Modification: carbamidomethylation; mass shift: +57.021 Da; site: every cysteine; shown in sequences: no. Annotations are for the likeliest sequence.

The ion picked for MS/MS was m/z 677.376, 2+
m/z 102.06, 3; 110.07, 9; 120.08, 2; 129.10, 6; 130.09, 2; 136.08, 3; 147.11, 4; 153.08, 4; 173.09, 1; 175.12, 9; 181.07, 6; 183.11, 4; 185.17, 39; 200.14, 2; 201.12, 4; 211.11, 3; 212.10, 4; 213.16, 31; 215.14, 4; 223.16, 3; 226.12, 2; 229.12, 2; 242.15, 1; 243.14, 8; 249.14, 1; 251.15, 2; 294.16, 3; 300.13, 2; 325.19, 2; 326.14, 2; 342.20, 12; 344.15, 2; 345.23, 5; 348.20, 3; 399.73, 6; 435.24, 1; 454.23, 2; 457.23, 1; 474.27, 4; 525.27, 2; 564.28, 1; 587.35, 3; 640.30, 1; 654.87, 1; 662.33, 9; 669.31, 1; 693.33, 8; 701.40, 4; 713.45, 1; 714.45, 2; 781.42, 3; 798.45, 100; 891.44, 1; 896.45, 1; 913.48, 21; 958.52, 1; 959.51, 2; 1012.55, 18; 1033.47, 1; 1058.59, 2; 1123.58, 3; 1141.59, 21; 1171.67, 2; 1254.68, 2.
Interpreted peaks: y1 +R at 175.12; y3 +AV at 345.23; y4 +Q(deam) at 474.27; y5 +I at 587.35; y6 +N at 701.40; y7 +P at 798.45; y7++ at 399.73; y8 +D at 913.48; y9 +V at 1012.55; y10 +E at 1141.59; y11 +L at 1254.68; b2 +VL at 213.16; b3 +E at 342.20; y7-NH3 at 781.42; y8-NH3 at 896.45; y10-H2O at 1123.58; a2 at 185.17; internal EV-CO at 201.12; internal EV-H2O at 211.11; internal PN at 212.10; internal LE-CO at 215.14; internal EV at 229.12; internal LE at 243.14; internal PNI at 325.19; internal EVD-H2O at 326.14; internal EVD at 344.15; internal PNIQ(deam) at 454.23; internal LEVD at 457.23; internal PNIQ(deam)A at 525.27; immonium E at 102.06
Best candidate: VLEVDPNIQ(deam)AVR (prob. 99%)
Mods: deamidation on Q9; Calculated monoisotopic mass: 1352.7300 Da; Share of listed intensity explained: 77%; Source protein: Keratin, type II cytoskeletal 8 (KRT8, P05787); Protein positions: 77-88; Observed mass: 1352.737 Da

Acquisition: This one is from Homo sapiens. Experimental condition: clinical group: histologically normal; time: adult; material: liver; extract: basic reversed-phase peptide fractionation; method: basic reversed-phase fractionation, LTQ Orbitrap Velos; fraction: 01. Fragmentation was done with HCD.